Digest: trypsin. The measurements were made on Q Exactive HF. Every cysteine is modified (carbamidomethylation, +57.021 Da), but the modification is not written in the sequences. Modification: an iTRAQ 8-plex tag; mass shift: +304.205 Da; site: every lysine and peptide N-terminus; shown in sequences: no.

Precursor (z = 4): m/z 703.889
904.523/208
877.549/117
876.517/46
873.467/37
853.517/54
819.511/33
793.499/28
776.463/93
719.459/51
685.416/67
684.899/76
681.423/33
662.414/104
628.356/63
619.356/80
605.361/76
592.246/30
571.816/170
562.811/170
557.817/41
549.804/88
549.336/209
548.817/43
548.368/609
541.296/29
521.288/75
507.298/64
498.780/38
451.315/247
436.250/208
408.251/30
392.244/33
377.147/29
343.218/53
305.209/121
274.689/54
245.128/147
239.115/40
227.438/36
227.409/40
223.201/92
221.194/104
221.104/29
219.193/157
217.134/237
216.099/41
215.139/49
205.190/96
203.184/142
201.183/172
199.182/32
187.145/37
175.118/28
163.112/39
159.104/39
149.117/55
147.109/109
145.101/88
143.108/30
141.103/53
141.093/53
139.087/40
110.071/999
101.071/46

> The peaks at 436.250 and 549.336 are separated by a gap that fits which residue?
The interval measures 113.086 and matches leucine or isoleucine (L/I), residue mass 113.084.

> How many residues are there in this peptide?
The peptide is 20 residues long.

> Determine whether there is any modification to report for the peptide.
Nope.

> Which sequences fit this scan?
MLINQHTLLFGGDTNPAHPK
Reliability: 99%

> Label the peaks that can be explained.
* 101.071 = imm. Q
* 110.071 = imm. H
* 187.145 = internal TL-CO
* 215.139 = internal TL
* 221.104 = internal HT-H2O
* 239.115 = internal HT
* 274.689 = y2²⁺
* 305.209 = cleaved tag
* 343.218 = y3²⁺
* 408.251 = a1
* 436.250 = b1
* 451.315 = y1
* 521.288 = b6²⁺
* 548.368 = y2
* 549.336 = b2
* 562.811 = b7-H2O²⁺
* 571.816 = b7²⁺
* 619.356 = b8-H2O²⁺
* 628.356 = b8²⁺
* 662.414 = b3
* 684.899 = b9²⁺
* 685.416 = y3
* 776.463 = b4
* 853.517 = y5
* 904.523 = b5

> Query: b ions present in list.
b1, b2, b3, b4, b5, b6, b7, b8 and b9.

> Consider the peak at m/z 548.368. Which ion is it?
You are looking at y2 at m/z 548.368, which corresponds to the last 2 residues (PK), charge 1+.